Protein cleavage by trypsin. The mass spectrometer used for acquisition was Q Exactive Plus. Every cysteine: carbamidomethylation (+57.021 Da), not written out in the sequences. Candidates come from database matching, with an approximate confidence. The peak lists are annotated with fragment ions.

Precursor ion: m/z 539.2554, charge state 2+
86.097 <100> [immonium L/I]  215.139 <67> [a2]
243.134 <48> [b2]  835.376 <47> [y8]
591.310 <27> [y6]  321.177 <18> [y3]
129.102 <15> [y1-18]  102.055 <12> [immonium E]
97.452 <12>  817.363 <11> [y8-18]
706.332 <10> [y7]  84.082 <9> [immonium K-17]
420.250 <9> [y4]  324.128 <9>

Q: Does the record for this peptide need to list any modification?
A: Nope.

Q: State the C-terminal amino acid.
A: Lysine, written K.

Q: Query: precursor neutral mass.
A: 1076.496 Da, where the mass equals 2 times (m/z − 1.00728).

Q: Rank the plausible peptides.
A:
* LEEDGNVSSK, confident